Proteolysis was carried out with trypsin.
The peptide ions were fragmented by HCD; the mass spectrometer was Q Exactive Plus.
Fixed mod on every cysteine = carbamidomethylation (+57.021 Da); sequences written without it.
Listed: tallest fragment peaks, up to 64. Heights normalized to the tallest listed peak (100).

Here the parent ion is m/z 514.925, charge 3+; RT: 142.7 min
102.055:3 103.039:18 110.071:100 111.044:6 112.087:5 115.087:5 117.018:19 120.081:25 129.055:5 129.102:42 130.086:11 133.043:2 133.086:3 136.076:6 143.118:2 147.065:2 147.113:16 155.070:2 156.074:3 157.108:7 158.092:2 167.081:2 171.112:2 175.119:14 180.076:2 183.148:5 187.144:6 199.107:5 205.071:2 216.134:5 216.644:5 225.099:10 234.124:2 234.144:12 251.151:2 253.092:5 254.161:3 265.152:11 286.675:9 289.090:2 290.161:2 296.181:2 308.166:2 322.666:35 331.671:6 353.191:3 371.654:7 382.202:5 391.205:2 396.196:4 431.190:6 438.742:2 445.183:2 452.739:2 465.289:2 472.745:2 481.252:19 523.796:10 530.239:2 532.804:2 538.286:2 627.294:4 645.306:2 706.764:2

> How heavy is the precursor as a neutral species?
Using (m/z − 1.00728) × 3, the mass is 1541.753 Da.

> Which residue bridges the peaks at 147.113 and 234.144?
The peaks are 87.031 apart, matching serine (S) with residue mass 87.032.

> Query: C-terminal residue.
K, lysine.

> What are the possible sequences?
RRFS[+79.9663]DFLGLHSK
Match probability: 99%

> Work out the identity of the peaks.
110.071 -> Imm-H, 129.102 -> y(1)-H2O, 322.666 -> b(5)-H3PO4 2+, 120.081 -> Imm-F, 481.252 -> b(8)-H3PO4 2+, 147.113 -> y(1), 234.144 -> y(2), 265.152 -> b(4)-H3PO4 2+, 130.086 -> y(1)-NH3, 225.099 -> int. HS, 157.108 -> b(2) 2+, 371.654 -> b(5) 2+, 112.087 -> Imm-R-NH3, 216.134 -> y(2)-H2O, 396.196 -> b(6)-H3PO4 2+, 353.191 -> y(3)-H2O, 251.151 -> int. LH, 452.739 -> b(7)-H3PO4 2+, 530.239 -> b(8) 2+, 445.183 -> b(6) 2+, 143.118 -> int. LG-CO, 296.181 -> b(2)-NH3, 171.112 -> int. LG

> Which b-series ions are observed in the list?
b2, b5, b6 and b8.

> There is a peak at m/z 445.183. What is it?
m/z 445.183 is b(6) 2+: the first 6 residues (RRFSDF), charge 2+.

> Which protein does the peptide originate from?
Sorting nexin-2 (SNX2, O60749), residues 182 to 193.

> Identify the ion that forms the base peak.
The peak at m/z 110.071 comes from Imm-H, that is, the immonium ion of histidine.